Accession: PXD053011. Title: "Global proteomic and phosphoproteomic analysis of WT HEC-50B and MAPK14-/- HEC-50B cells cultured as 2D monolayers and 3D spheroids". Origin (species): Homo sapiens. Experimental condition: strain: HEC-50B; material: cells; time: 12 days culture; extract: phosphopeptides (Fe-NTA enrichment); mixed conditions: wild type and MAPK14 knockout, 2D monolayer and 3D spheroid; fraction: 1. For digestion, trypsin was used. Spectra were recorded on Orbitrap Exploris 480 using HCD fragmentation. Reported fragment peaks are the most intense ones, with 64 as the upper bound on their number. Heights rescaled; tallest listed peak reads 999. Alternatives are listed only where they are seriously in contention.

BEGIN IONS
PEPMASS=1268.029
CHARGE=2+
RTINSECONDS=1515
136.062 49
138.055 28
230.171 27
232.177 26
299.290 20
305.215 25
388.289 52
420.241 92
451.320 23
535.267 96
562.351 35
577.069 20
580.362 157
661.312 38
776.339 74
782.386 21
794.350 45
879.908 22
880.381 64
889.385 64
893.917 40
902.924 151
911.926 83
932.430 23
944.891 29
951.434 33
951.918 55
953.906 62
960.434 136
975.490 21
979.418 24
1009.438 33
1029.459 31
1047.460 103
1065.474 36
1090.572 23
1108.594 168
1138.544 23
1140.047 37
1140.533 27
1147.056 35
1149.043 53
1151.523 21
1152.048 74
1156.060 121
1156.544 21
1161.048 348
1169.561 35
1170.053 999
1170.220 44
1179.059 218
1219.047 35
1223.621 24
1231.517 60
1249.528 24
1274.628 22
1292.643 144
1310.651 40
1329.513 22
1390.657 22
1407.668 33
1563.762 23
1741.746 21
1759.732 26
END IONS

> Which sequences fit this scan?
(tmtpro)-DDGS(ph)DRDS(ph)DREQDEK(tmtpro)
Probability: 99%
Other possibilities: none

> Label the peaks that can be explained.
y1+ = 451.320, y2+ = 580.362, y6+ = 1108.594, y7+ = 1223.621, b1+ = 420.241, b2+ = 535.267, y2-H2O+ = 562.351, y6-H2O+ = 1090.572, y8-H3PO4+ = 1292.643, y9-H3PO4+ = 1407.668, y10-H3PO4+ = 1563.762, y10-H3PO4++ = 782.386, y11-NH3+ = 1759.732, y11-NH3++ = 880.381, y13-H3PO4++ = 951.918, b4-H3PO4+ = 661.312, b5-H3PO4+ = 776.339, b7-H3PO4+ = 1047.460, prec-H3PO4++ = 1219.047, tag ion = 305.215

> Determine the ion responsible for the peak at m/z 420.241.
That's b1+ at m/z 420.241, in other words the first residue (D), charge 1+.

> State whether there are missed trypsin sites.
The enzyme failed to cut after R6 and R10, giving a count of 2.

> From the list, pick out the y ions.
y1, y2, y6 and y7.

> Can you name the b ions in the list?
b1 and b2.